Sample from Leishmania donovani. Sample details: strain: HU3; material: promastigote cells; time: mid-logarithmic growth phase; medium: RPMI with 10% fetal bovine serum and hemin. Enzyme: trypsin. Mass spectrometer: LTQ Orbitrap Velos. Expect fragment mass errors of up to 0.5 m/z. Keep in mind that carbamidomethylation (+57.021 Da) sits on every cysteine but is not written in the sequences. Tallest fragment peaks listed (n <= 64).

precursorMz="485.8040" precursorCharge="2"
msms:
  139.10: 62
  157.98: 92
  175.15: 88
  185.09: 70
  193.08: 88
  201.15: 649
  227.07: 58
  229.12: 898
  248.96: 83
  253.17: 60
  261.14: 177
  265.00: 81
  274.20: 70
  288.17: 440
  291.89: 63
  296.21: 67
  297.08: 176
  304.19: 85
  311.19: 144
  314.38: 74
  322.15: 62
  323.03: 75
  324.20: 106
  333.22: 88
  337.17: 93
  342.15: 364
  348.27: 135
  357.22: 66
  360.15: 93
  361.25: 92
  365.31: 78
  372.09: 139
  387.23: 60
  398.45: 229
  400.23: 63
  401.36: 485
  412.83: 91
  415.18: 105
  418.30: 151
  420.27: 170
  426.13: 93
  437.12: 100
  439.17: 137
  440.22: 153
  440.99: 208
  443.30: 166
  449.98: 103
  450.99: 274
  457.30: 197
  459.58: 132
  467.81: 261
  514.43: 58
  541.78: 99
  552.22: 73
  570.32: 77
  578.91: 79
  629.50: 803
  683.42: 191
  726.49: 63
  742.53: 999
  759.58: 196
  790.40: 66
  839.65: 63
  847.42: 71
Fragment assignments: 175.15 [y1], 201.15 [a2], 229.12 [b2], 288.17 [y2], 314.38 [a3], 324.20 [b3-H2O], 342.15 [b3], 401.36 [y3], 439.17 [b4-H2O], 457.30 [b4], 514.43 [y4], 570.32 [b5], 629.50 [y5], 683.42 [b6], 742.53 [y6]
Sequence: DLIDLLLR 0.99
Modifications: none
Formula: C44H79N11O13
Share of listed intensity explained: 51%
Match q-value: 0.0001
Precursor neutral mass: 969.593 Da